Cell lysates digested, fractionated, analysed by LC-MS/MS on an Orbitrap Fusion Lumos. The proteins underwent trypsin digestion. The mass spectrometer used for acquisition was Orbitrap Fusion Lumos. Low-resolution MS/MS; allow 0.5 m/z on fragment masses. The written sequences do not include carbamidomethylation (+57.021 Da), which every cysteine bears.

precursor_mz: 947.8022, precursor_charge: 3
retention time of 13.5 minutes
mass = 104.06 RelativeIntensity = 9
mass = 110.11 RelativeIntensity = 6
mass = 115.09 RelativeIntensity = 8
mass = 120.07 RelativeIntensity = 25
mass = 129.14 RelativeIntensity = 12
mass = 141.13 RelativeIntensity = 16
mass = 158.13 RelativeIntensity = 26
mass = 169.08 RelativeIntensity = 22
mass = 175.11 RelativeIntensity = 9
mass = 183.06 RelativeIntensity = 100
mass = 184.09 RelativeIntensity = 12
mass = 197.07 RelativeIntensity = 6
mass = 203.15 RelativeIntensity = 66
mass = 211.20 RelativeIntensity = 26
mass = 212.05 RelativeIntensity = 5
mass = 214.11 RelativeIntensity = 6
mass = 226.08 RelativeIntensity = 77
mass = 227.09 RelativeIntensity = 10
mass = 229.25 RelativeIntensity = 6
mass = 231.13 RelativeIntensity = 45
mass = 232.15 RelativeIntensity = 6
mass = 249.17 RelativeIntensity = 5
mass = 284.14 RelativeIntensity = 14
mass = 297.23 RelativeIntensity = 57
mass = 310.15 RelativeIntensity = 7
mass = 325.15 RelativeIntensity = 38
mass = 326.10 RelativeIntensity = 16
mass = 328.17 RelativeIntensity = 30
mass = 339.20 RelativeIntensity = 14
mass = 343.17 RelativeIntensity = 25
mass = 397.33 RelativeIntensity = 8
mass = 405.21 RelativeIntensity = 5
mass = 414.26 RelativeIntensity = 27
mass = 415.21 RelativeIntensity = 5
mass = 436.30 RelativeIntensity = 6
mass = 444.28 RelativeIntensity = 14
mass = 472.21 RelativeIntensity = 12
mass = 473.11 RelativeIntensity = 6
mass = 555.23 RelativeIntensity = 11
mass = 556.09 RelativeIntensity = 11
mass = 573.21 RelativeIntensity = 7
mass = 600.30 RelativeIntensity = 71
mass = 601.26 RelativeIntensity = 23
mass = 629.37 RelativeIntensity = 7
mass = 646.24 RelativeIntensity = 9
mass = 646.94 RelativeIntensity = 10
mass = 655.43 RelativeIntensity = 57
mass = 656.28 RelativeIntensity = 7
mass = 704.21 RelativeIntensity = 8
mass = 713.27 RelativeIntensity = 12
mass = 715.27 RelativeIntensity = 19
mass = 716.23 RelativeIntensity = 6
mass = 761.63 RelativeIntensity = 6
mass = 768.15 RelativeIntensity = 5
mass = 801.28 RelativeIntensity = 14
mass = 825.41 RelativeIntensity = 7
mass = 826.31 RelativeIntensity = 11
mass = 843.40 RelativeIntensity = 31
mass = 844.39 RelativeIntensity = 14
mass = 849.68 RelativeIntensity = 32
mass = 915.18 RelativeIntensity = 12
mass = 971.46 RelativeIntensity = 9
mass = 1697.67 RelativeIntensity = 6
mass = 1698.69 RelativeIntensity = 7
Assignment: MVPIPAGVFTMGTDDPQIKQDGEAPAR, 99%
Theoretical neutral mass: 2840.3837 Da; Error: +0.4 ppm; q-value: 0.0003; Precursor neutral mass: 2840.385 Da; Stretches of unproven order: M1-V2, P5-T10, G12-D14, P16-I18, G22-E23, P25-A26
Fragment matches:
mass = 104.06 RelativeIntensity = 9 ann = imm M
mass = 110.11 RelativeIntensity = 6 ann = unassigned
mass = 115.09 RelativeIntensity = 8 ann = unassigned
mass = 120.07 RelativeIntensity = 25 ann = imm F
mass = 129.14 RelativeIntensity = 12 ann = unassigned
mass = 141.13 RelativeIntensity = 16 ann = unassigned
mass = 158.13 RelativeIntensity = 26 ann = y1-NH3
mass = 169.08 RelativeIntensity = 22 ann = unassigned
mass = 175.11 RelativeIntensity = 9 ann = y1
mass = 183.06 RelativeIntensity = 100 ann = unassigned
mass = 184.09 RelativeIntensity = 12 ann = unassigned
mass = 197.07 RelativeIntensity = 6 ann = unassigned
mass = 203.15 RelativeIntensity = 66 ann = a2
mass = 211.20 RelativeIntensity = 26 ann = unassigned
mass = 212.05 RelativeIntensity = 5 ann = unassigned
mass = 214.11 RelativeIntensity = 6 ann = b2-NH3
mass = 226.08 RelativeIntensity = 77 ann = unassigned
mass = 227.09 RelativeIntensity = 10 ann = unassigned
mass = 229.25 RelativeIntensity = 6 ann = y2-NH3
mass = 231.13 RelativeIntensity = 45 ann = b2
mass = 232.15 RelativeIntensity = 6 ann = unassigned
mass = 249.17 RelativeIntensity = 5 ann = unassigned
mass = 284.14 RelativeIntensity = 14 ann = unassigned
mass = 297.23 RelativeIntensity = 57 ann = unassigned
mass = 310.15 RelativeIntensity = 7 ann = b3-H2O
mass = 325.15 RelativeIntensity = 38 ann = y3-H2O
mass = 326.10 RelativeIntensity = 16 ann = unassigned
mass = 328.17 RelativeIntensity = 30 ann = b3
mass = 339.20 RelativeIntensity = 14 ann = unassigned
mass = 343.17 RelativeIntensity = 25 ann = y3
mass = 397.33 RelativeIntensity = 8 ann = y4-NH3
mass = 405.21 RelativeIntensity = 5 ann = unassigned
mass = 414.26 RelativeIntensity = 27 ann = y4
mass = 415.21 RelativeIntensity = 5 ann = y4 isotope
mass = 436.30 RelativeIntensity = 6 ann = unassigned
mass = 444.28 RelativeIntensity = 14 ann = unassigned
mass = 472.21 RelativeIntensity = 12 ann = unassigned
mass = 473.11 RelativeIntensity = 6 ann = unassigned
mass = 555.23 RelativeIntensity = 11 ann = unassigned
mass = 556.09 RelativeIntensity = 11 ann = unassigned
mass = 573.21 RelativeIntensity = 7 ann = unassigned
mass = 600.30 RelativeIntensity = 71 ann = y6
mass = 601.26 RelativeIntensity = 23 ann = y6 isotope
mass = 629.37 RelativeIntensity = 7 ann = unassigned
mass = 646.24 RelativeIntensity = 9 ann = unassigned
mass = 646.94 RelativeIntensity = 10 ann = unassigned
mass = 655.43 RelativeIntensity = 57 ann = y12++
mass = 656.28 RelativeIntensity = 7 ann = unassigned
mass = 704.21 RelativeIntensity = 8 ann = unassigned
mass = 713.27 RelativeIntensity = 12 ann = y13++
mass = 715.27 RelativeIntensity = 19 ann = y7
mass = 716.23 RelativeIntensity = 6 ann = y7 isotope
mass = 761.63 RelativeIntensity = 6 ann = unassigned
mass = 768.15 RelativeIntensity = 5 ann = unassigned
mass = 801.28 RelativeIntensity = 14 ann = y23+++
mass = 825.41 RelativeIntensity = 7 ann = y8-H2O
mass = 826.31 RelativeIntensity = 11 ann = y8-NH3
mass = 843.40 RelativeIntensity = 31 ann = y8
mass = 844.39 RelativeIntensity = 14 ann = y8 isotope
mass = 849.68 RelativeIntensity = 32 ann = y16++
mass = 915.18 RelativeIntensity = 12 ann = y17++
mass = 971.46 RelativeIntensity = 9 ann = y9
mass = 1697.67 RelativeIntensity = 6 ann = y16
mass = 1698.69 RelativeIntensity = 7 ann = y16 isotope